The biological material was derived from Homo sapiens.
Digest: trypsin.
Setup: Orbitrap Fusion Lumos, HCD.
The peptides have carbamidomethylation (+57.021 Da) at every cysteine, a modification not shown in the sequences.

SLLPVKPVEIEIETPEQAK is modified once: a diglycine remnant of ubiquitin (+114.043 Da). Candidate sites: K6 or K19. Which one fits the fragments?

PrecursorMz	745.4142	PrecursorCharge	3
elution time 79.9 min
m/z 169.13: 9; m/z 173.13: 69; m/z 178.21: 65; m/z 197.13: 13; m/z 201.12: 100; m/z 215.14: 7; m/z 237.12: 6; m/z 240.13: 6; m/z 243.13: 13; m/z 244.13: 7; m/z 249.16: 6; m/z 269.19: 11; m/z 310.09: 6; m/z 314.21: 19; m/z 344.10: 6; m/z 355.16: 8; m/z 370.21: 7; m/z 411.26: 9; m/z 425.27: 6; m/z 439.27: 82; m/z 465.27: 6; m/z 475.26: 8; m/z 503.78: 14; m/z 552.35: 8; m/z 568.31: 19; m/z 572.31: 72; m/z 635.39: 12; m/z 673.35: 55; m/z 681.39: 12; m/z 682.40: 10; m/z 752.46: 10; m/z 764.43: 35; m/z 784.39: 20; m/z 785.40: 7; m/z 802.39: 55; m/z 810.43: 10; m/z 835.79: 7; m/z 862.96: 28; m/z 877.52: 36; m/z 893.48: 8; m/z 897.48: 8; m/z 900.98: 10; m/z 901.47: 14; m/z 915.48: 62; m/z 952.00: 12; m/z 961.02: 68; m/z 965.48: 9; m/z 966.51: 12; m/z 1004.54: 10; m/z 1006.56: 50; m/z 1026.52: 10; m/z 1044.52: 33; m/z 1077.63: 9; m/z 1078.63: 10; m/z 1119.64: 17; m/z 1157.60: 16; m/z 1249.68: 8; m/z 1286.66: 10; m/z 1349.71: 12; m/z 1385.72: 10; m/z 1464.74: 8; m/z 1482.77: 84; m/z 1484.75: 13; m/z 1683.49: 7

Supporting ion data: y5 at 572.31, y8 at 915.48 and y13 at 1482.77. Fit: K6, not K19. The site of modification is K6; the peptide is SLLPVK[GG]PVEIEIETPEQAK.

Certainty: secure
Annotated peaks:
| m/z | ion |
|---|---|
| 201.12 | b2 |
| 1482.77 | y13 |
| 439.27 | internal PVK[GG] |
| 572.31 | y5 |
| 173.13 | a2 |
| 961.02 | y16++ |
| 915.48 | y8 |
| 673.35 | y6 |
| 802.39 | y7 |
| 764.43 | internal PVK[GG]PVE |
| 1044.52 | y9 |
| 862.96 | y14++ |
| 784.39 | y7-H2O |
| 314.21 | b3 |
| 568.31 | internal K[GG]PVE |
| 1157.60 | y10 |
| 243.13 | internal EI |
| 197.13 | internal PV |
| 681.39 | internal PVEIEI |
| 635.39 | internal PVK[GG]PV |
| 1385.72 | y12 |
| 752.46 | b6 |
| 1078.63 | b9 M+1 |
| 1286.66 | y11 |
| 1026.52 | y9-H2O |
| 411.26 | b4 |
| 169.13 | internal PV-CO |
| 1077.63 | b9 |
| 552.35 | internal LPVK[GG] |
| 355.16 | internal PEQ |
| 475.26 | y4 |
| 1464.74 | y13-H2O |
| 215.14 | internal EI-CO |
| 425.27 | b7++ |